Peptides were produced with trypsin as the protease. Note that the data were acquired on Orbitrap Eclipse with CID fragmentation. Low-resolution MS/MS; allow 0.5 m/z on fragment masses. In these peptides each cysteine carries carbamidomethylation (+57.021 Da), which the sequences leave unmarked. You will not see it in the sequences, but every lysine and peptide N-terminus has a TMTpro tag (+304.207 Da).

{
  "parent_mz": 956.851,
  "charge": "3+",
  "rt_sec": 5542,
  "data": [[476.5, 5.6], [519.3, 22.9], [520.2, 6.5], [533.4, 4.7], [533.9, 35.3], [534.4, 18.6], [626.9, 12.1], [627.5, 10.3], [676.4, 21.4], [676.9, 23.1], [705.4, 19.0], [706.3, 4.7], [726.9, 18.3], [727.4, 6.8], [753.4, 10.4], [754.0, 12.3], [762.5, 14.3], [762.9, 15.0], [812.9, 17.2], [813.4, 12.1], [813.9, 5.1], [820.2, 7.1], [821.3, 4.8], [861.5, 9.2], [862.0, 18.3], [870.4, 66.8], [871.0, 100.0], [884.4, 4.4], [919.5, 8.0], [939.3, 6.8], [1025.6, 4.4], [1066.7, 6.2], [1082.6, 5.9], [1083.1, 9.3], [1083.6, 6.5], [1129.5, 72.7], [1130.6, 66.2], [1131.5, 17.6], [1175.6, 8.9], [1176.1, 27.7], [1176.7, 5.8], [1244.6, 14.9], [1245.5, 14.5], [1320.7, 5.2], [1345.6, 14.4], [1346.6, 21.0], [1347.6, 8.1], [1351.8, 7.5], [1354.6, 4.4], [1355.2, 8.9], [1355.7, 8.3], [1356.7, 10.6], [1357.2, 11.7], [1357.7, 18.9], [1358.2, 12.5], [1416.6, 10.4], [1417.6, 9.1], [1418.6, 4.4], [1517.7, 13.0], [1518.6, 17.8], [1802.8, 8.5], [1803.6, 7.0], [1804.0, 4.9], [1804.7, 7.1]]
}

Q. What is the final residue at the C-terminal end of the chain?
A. Arginine (R)

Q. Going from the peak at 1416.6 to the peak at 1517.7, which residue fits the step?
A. The interval measures 101.1 and matches threonine (T), residue mass 101.0.

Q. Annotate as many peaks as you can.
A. 519.3 [y4], 705.4 [y6 +AD], 820.2 [y7 +D], 919.5 [y8 +V], 1129.5 [y10 +PI], 1244.6 [y11 +D], 1345.6 [y12 +T], 1416.6 [y13 +A], 1517.7 [y14 +T], 1802.8 [y16 +WV], 476.5 [b3²⁺ +KIT], 1066.7 [b4 +D], 533.9 [b4²⁺], 626.9 [b5²⁺ +W], 1351.8 [b6 +V], 676.9 [b6²⁺], 726.9 [b7²⁺ +T], 762.9 [b8²⁺ +A], 812.9 [b9²⁺ +T], 870.4 [b10²⁺ +D], 1025.6 [b13²⁺ +PIV], 1083.1 [b14²⁺ +D], 1176.1 [b16²⁺ +AD], 861.5 [b10-H2O²⁺], 520.2 [y4 isotope], 706.3 [y6 isotope], 821.3 [y7 isotope], 1245.5 [y11 isotope], 1417.6 [y13 isotope], 1803.6 [y16 isotope]

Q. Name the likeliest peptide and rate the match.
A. KITDWVTATDPIVDADGTWR
Estimated confidence: firm

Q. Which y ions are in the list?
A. y4, y6, y7, y8, y10, y11, y12, y13, y14 and y16.